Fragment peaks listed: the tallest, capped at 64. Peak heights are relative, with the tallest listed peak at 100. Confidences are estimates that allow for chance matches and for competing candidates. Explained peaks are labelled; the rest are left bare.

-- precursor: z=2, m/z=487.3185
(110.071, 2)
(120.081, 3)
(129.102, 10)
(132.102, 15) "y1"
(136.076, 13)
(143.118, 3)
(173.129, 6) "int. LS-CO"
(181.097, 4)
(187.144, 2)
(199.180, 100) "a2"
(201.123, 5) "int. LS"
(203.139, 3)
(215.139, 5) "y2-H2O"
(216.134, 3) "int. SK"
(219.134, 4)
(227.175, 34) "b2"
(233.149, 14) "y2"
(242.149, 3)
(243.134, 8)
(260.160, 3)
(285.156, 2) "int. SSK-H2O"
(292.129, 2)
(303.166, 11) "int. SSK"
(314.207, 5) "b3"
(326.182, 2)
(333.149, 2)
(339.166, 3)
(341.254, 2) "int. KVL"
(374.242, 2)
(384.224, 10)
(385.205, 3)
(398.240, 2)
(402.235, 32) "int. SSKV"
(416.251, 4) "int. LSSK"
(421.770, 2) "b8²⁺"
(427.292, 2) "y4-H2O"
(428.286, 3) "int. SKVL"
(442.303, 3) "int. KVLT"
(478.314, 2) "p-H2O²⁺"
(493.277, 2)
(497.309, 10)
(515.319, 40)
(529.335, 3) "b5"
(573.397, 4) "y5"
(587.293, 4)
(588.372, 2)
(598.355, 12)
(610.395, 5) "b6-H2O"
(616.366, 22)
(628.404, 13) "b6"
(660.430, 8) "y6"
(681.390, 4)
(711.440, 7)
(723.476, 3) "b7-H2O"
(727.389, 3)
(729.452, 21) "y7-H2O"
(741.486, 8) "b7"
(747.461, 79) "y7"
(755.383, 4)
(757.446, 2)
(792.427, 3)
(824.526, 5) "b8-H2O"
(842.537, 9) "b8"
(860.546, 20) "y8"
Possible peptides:
- ILSSKVLTI, 99%
Mods: none; Monoisotopic mass: 972.6219 Da; Explained intensity: 69%; Bond coverage: 8 of 8; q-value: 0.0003; Protein: Protein mono-ADP-ribosyltransferase PARP16 (PARP16, Q8N5Y8); Taxon: Homo sapiens; Observed mass: 972.622 Da; Order taken from the database: none

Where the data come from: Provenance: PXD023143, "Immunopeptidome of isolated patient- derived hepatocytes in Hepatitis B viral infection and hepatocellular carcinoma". Sample source (organism): Homo sapiens. Recorded for this sample: extract: HLA-I bound peptides (immunoprecipitation). Digestion: none; peptides measured without protease treatment. Fragmentation by HCD; spectra measured on Orbitrap Fusion Lumos.